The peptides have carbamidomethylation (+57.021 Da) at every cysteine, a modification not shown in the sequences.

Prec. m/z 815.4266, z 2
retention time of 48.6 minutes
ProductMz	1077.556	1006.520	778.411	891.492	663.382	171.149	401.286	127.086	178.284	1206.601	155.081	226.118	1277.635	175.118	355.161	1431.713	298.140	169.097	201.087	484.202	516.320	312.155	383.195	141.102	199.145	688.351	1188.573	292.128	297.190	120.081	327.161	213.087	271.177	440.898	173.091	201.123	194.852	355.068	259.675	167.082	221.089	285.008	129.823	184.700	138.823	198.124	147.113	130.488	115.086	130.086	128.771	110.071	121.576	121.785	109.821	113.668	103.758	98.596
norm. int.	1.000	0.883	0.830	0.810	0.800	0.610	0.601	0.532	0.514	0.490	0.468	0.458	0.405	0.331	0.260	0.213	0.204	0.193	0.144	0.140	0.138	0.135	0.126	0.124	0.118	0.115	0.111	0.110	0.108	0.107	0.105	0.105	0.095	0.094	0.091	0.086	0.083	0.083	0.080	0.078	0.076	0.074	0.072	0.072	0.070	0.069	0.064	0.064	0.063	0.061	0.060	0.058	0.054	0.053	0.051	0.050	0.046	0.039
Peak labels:
120.081	imm. F
127.086	internal-GP-CO
141.102	internal-PA-CO
155.081	internal-GP
169.097	internal-PA
171.149	a2
173.091	internal-AE-CO
175.118	y1
199.145	b2
201.087	internal-AE
226.118	internal-GPA
271.177	y2-NH3
298.140	internal-PAE
355.161	internal-GPAE
401.286	y3
484.202	internal-PAEAD
516.320	y4
663.382	y5
778.411	y6
891.492	y7
1006.520	y8
1077.556	y9
1206.601	y10
1277.635	y11
1431.713	y13
Proposed peptide: VVGPAEADIDFDIIR
Assignment confidence: almost certain
PTMs: none; Theoretical neutral mass: 1628.8410 Da; Mass error: -1.4 ppm; Cleavages seen: 11 of 14; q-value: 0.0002; Protein match: Filamin-A (FLNA, P21333); Location: 814-828; Protein's organism: Homo sapiens; Order not fixed by the main ion series: G3-P4

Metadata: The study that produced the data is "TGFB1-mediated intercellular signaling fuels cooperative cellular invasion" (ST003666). Organism(s): Homo sapiens. Sample conditions: material: conditioned medium; strain: follower subpopulation. Protease: trypsin. Instrument: Thermo Orbitrap Fusion Lumos Tribrid; fragmentation: HCD.